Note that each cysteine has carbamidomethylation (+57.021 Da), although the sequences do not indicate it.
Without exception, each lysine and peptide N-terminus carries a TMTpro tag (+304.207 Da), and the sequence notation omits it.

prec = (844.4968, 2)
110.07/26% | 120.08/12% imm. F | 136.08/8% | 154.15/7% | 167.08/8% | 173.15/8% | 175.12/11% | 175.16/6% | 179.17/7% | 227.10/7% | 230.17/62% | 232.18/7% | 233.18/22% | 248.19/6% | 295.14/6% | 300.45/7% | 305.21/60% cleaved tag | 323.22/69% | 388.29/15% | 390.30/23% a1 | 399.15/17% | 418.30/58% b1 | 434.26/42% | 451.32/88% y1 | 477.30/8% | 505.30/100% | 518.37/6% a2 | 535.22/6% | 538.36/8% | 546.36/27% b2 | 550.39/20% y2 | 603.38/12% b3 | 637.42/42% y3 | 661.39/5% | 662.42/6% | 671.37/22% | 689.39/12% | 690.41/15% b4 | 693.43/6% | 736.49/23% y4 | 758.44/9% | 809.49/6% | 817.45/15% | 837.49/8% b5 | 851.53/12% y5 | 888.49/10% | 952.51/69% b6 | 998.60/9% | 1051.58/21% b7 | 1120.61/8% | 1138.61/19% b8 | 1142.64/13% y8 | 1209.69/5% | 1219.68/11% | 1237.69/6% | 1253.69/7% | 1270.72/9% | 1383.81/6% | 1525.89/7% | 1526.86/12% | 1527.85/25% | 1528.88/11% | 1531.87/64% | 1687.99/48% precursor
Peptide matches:
- LQGSFDVSVK - 99%
Modifications: only the fixed ones | Formula: C64[13C]14H128N14[15N]4O22 | Monoisotopic mass: 1686.9802 Da | Mass error: -0.7 ppm | Intensity explained: 44% | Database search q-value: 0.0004 | Organism: Homo sapiens | Order taken from the database: none

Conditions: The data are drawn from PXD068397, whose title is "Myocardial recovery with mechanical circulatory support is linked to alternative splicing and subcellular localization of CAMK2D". Sample: Homo sapiens. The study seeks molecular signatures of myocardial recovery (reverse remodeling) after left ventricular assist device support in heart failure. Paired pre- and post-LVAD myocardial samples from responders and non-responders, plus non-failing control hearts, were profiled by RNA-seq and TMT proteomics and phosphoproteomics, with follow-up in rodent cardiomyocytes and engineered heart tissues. The protein sample was treated with trypsin for digestion. The data come from Q Exactive HF-X. Fragment m/z values are singly charged equivalents where a charge could be assigned, and as recorded otherwise.